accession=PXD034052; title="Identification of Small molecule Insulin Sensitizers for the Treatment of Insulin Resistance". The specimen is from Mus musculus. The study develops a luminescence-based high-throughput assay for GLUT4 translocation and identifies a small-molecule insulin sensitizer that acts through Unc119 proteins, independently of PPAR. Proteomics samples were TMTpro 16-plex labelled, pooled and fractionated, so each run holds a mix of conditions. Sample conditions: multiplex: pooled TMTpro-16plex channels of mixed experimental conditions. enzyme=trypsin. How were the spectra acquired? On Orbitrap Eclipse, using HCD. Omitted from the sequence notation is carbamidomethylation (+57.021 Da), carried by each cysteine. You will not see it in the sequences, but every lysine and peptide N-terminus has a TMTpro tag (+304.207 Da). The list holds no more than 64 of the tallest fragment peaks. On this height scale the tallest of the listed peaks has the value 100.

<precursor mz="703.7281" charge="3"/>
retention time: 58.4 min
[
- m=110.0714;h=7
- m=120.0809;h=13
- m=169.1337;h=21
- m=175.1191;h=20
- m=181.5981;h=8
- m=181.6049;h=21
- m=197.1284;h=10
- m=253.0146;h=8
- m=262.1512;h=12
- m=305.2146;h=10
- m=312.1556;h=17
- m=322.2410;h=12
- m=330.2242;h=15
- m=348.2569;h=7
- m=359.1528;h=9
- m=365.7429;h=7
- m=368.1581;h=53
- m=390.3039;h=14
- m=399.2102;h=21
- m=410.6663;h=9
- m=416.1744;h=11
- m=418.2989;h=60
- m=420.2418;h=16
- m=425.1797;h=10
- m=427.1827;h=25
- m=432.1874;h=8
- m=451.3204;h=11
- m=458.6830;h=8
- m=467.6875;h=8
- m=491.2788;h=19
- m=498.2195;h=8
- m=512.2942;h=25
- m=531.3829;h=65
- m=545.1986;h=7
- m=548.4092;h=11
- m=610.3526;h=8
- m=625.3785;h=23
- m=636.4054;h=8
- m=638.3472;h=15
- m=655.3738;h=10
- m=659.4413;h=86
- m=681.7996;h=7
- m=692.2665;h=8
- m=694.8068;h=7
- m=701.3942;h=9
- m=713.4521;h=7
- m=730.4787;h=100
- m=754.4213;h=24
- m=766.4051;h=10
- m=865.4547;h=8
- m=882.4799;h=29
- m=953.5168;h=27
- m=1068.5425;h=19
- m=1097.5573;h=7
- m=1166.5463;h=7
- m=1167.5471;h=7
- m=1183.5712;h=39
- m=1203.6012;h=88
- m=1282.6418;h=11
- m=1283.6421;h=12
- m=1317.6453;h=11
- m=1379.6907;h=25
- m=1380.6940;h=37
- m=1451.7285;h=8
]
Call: LLQAPVDDAQEILHSR
Reliability: 0.99
Mods: only the fixed ones | Chemical formula: C86[13C]7H154N24[15N]2O29 | Calculated monoisotopic mass: 2108.1551 Da | Precursor error: +3.5 ppm | Matched intensity: 62% | Bond coverage: 15 of 15 | From protein: Protein transport protein Sec23A (Sec23a, Q01405) | Organism: Mus musculus | Termini: one end was not made by the enzyme
Ion assignments:
- y1+, 175.12
- y2+, 262.15
- y3+, 399.21
- y4+, 512.29
- y5+, 625.38
- y6+, 754.42
- y7+, 882.48
- y8+, 953.52
- y9+, 1068.54
- y10+, 1183.57
- y11+, 1282.64
- y12+, 1379.69
- b1+, 418.30
- b2+, 531.38
- b3+, 659.44
- b4+, 730.48
- y7-NH3+, 865.45
- y10-NH3+, 1166.55
- b4-NH3+, 713.45
- a1+, 390.30
- PV-CO internal, 169.13
- PV internal, 197.13
- PVD internal, 312.16
- PVDD internal, 427.18
- PVDDA internal, 498.22
- Imm-H, 110.07
- cleaved tag, 305.21
- y10-NH3+ isotope, 1167.55
- y11+ isotope, 1283.64
- y12+ isotope, 1380.69